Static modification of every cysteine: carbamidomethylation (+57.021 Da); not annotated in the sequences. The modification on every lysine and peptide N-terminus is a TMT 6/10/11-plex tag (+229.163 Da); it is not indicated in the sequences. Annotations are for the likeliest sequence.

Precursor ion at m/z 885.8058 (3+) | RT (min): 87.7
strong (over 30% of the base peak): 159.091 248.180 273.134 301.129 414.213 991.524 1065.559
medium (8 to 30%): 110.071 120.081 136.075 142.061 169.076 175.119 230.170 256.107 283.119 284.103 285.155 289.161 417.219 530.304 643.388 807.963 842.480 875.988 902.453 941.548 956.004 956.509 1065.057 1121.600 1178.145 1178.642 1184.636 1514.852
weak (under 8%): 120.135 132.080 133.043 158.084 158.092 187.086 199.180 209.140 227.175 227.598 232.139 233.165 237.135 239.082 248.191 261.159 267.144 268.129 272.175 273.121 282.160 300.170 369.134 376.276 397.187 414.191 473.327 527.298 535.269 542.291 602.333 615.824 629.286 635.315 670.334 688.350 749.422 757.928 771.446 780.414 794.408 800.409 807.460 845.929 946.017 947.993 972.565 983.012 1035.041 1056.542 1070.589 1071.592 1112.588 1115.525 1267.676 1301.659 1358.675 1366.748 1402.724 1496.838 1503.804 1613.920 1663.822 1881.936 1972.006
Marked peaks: 110.071: imm(H) | 120.081: imm(F) | 133.043: imm(C(cam)) | 158.092: y1-NH3+ | 159.091: imm(W) | 175.119: y1+ | 230.170: intact tag | 232.139: y2+ | 289.161: y3+ | 417.219: y4+ | 530.304: y5+ | 771.446: y7+ | 842.480: y8+ | 941.548: y9+ | 1070.589: y10+ | 1071.592: y10+ 13C | 1184.636: y11+ | 1267.676: y12-H2O+ | 1366.748: y13-H2O+ | 1503.804: y14-H2O+ | 1663.822: y15-H2O+ | 1881.936: y17-H2O+
Proposed peptide: NWLLFACHVTNEVAQLIQGGR - secure
Formula: C116[13C]4H188N33[15N]O32S
Precursor mass error: +0.1 ppm
Bond coverage: 10 of 20
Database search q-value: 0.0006
Species: Mus musculus
Neutral mass: 2654.396 Da
Order taken from the database: N1-T10, Q15-L16

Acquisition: The origin of the sample is Mus musculus. Proteins were digested with trypsin. MS2 spectra: HCD, acquired on Orbitrap Exploris 240.